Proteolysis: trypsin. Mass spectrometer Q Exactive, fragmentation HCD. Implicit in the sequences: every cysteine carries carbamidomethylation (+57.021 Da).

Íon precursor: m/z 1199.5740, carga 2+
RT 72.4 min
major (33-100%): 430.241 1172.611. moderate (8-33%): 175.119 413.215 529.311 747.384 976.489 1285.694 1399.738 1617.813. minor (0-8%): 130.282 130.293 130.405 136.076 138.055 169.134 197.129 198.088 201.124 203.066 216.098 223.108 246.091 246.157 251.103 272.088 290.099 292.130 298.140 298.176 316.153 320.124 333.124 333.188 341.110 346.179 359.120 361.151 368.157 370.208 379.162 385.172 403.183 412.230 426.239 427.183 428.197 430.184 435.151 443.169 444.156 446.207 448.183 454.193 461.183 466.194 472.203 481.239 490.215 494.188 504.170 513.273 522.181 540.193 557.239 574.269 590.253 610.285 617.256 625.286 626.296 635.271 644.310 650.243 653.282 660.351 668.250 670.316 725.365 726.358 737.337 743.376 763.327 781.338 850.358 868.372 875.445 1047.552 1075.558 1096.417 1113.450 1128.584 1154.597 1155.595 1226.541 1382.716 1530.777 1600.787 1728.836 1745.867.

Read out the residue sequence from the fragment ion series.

Since the precursor at m/z 1199.5740 has charge 2+, its neutral mass is 2397.133 Da.

The y ladder begins at 19.018 (water plus a proton) and is read from the C-terminus:
y1 175.119: +156.101 = R
y2 246.157: +71.038 = A
y3 333.188: +87.031 = S
y4 430.241: +97.053 = P
y5 529.311: +99.070 = V
y6 660.351: +131.040 = M
y7 747.384: +87.033 = S
y8 875.445: +128.061 = Q
y9 976.489: +101.044 = T
y10 1075.558: +99.069 = V
y11 1172.611: +97.053 = P
y12 1285.694: +113.083 = L/I
y13 1399.738: +114.044 = N
y14 1530.777: +131.039 = M
y15 1617.813: +87.036 = S
y16 1745.867: +128.054 = Q
End of the y ladder to MH+: 652.27 = a gap, left open

b fragments, read from the N-terminus, starting with one proton (1.007):
b2 201.124: +200.117 = perhaps L/I + S, or T + V (order unknown)
b3 316.153: +115.029 = D
b4 403.183: +87.030 = S
b5 490.215: +87.032 = S
b6 653.282: +163.067 = Y
b7 781.338: +128.056 = Q
b8 868.372: +87.034 = S
b10 1113.450: +245.078 = perhaps M + N (order unknown)
b11 1226.541: +113.091 = L/I

Partial sequence: <gap 200.117>DSSYQSMNLPVTQSMVPSAR. L = Leu or Ile.

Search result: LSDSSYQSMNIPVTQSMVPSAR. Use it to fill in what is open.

Gap 200.117 -> LS (200.116)
Total: 2397.130 Da calculated, 2397.133 Da from the precursor.

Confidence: 0.99
Ion assignments: immonium Y (136.076), int(PV-28) (169.134), y1 (175.119), int(PV) (197.129), int(QS-18) (198.088), b2 (201.124), int(SD) (203.066), int(QS) (216.098), int(SY-28) (223.108), int(MN) (246.091), y2 (246.157), int(SY) (251.103), int(SDS-18) (272.088), int(SDS) (290.099), int(YQ) (292.130), b3-18 (298.140), int(PVT) (298.176), b3 (316.153), int(SMN) (333.124), y3 (333.188), int(SYQ-18) (361.151), int(SYQ) (379.162), b4-18 (385.172), b4 (403.183), y4-18 (412.230), y4-17 (413.215), int(PVTQ) (426.239), y4 (430.241), int(SMNI) (446.207), int(TQSM) (448.183), int(QSMN) (461.183), int(SSYQ) (466.194), b5-18 (472.203), b5 (490.215), y5 (529.311), a6 (625.286), b6-18 (635.271), int(PVTQSM) (644.310), b6 (653.282), y6 (660.351), y7 (747.384), b7-18 (763.327), b7 (781.338), b8-18 (850.358), b8 (868.372), y8 (875.445), y9 (976.489), y10 (1075.558), b10-17 (1096.417), b10 (1113.450), y11-18 (1154.597), y11-17 (1155.595), y11 (1172.611), b11 (1226.541), y12 (1285.694), y13-17 (1382.716), y13 (1399.738), y14 (1530.777), y15-17 (1600.787), y15 (1617.813), y16-17 (1728.836), y16 (1745.867)